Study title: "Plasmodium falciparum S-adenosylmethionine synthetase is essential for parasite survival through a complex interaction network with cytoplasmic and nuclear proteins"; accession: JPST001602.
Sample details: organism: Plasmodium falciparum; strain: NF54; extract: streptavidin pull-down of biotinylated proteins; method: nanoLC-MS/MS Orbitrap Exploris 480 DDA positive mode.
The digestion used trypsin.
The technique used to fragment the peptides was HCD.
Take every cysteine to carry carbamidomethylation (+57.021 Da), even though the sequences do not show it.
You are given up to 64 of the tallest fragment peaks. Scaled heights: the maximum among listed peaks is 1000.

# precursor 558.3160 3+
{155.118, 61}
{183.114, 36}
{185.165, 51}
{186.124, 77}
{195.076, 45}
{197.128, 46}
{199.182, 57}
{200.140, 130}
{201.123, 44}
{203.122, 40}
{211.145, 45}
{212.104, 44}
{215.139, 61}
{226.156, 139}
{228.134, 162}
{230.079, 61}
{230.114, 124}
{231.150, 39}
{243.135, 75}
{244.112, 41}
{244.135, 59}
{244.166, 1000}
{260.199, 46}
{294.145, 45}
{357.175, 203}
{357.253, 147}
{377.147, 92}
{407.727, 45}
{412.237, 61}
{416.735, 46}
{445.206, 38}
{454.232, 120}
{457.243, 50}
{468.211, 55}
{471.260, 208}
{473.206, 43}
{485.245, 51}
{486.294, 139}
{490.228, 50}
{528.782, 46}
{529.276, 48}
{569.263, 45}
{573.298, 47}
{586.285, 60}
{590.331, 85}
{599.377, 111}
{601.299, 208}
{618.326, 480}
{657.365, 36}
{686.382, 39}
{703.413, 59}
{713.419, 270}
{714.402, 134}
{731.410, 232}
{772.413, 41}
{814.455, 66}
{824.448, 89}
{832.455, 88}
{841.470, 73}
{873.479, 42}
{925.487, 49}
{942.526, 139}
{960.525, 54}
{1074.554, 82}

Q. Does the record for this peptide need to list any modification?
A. No, there is none to report.

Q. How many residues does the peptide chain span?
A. It has 14 residues.

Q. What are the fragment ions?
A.
244.166  y2 +PK
357.253  y3 +I
486.294  y4 +E
599.377  y5 +I
713.419  y6 +N
841.470  y7 +Q
942.526  y8 +T
471.260  b4
618.326  b5 +F
731.410  b6 +L
832.455  b7 +T
416.735  b7++
960.525  b8 +Q
1074.554  b9 +N
226.156  y2-H2O
824.448  y7-NH3
412.237  y7-H2O++
925.487  y8-NH3
454.232  b4-NH3
601.299  b5-NH3
814.455  b7-H2O
407.727  b7-H2O++
528.782  b9-H2O++
529.276  b9-NH3++
590.331  a5
703.413  a6
197.128  internal-LT-H2O
200.140  internal-NI-CO
211.145  internal-IP
212.104  internal-TQ-H2O
215.139  internal-LT
228.134  internal-NI
230.079  internal-DN
230.114  internal-TQ
243.135  internal-IE
357.175  internal-NIE
377.147  internal-DNF
457.243  internal-LTQN
490.228  internal-LDNF

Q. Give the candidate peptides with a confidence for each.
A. KLDNFLTQNIEIPK, probability 99%

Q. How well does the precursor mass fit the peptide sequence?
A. Theoretical m/z 558.3138; mass error +3.9 ppm.

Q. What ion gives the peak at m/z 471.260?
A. m/z 471.260 is assigned as b4, that is, the first 4 residues (KLDN), charge 1+.